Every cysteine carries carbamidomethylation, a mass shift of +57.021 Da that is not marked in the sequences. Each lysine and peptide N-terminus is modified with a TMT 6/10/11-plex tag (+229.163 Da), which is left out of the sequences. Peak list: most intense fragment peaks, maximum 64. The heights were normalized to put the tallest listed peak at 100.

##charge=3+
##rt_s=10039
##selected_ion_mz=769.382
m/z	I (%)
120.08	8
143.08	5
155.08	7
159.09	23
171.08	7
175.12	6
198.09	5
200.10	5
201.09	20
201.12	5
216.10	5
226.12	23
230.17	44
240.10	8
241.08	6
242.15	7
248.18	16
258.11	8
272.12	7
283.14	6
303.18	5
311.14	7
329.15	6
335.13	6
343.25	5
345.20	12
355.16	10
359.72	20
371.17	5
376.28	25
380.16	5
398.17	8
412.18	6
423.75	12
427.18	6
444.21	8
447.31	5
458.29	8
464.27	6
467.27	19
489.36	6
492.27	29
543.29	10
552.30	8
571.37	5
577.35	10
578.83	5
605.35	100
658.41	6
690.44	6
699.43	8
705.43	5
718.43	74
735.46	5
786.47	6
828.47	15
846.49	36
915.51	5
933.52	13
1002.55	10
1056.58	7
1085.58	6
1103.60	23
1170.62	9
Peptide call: DFLLQSSTVAAEAQDGPQEA (0.90)
Mods: only the fixed ones | Elemental formula: C96[13C]4H157N24[15N]O37 | Theoretical neutral mass: 2305.1277 Da | Bond coverage: 7 of 19 | Organism: Homo sapiens
Explained peaks: 120.08 [imm(F)], 143.08 [internal-AA], 155.08 [internal-GP], 198.09 [internal-QS-H2O], 200.10 [internal-AQ], 201.09 [y2-H2O], 201.12 [internal-TV], 216.10 [internal-QS], 226.12 [internal-PQ], 230.17 [tag ion], 240.10 [internal-QE-H2O], 242.15 [internal-LQ], 258.11 [internal-QE], 272.12 [internal-AAE], 283.14 [internal-GPQ], 329.15 [y3-H2O], 345.20 [b1], 355.16 [internal-PQE], 398.17 [internal-QDGP], 412.18 [internal-GPQE], 427.18 [y4-NH3], 444.21 [y4], 464.27 [a2], 492.27 [b2], 577.35 [a3], 605.35 [b3], 690.44 [a4], 718.43 [b4], 846.49 [b5], 915.51 [b6-H2O], 933.52 [b6], 1002.55 [b7-H2O], 1103.60 [b8-H2O]

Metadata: Sample source (organism): Homo sapiens. Experimental condition: material: lung tissue; clinical group: never-smoker lung adenocarcinoma without EGFR or ALK alteration; extract: tryptic peptides, high-pH reversed-phase fraction, global proteome; fraction: 10. The peptides result from digestion with trypsin. How were the spectra acquired? On Q Exactive, using HCD.